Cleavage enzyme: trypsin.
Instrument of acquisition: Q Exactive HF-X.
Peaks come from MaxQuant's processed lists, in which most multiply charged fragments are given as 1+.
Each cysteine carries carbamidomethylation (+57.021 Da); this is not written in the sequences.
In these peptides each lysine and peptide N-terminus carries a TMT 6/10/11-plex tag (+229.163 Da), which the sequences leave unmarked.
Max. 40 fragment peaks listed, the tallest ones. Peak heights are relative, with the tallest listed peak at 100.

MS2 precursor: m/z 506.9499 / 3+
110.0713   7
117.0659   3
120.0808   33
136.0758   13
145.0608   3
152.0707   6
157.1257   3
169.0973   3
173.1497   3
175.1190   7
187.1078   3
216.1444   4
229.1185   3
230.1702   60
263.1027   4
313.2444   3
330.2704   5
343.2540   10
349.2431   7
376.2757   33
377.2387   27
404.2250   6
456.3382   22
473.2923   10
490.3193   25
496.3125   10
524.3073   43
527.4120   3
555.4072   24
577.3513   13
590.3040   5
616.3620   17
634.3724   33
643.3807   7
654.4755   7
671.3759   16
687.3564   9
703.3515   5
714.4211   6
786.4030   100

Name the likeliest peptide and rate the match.
FFFDVGSNK, confident

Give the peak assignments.
m/z 376.2757: y1+
m/z 490.3193: y2+
m/z 577.3513: y3+
m/z 634.3724: y4+
m/z 377.2387: b1+
m/z 524.3073: b2+
m/z 671.3759: b3+
m/z 786.4030: b4+
m/z 473.2923: y2-NH3+
m/z 616.3620: y4-H2O+
m/z 349.2431: a1+
m/z 496.3125: a2+
m/z 643.3807: a3+
m/z 117.0659: int. GS-CO
m/z 145.0608: int. GS
m/z 263.1027: int. FD
m/z 120.0808: Imm-F
m/z 230.1702: intact tag

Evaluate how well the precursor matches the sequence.
A theoretical m/z of 506.9501 puts the error at -0.4 ppm.

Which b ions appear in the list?
b1, b2, b3 and b4.

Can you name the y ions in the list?
y1, y2, y3 and y4.

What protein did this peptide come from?
Transcriptional activator protein Pur-alpha (PURA, Q00577), residues 231 to 239.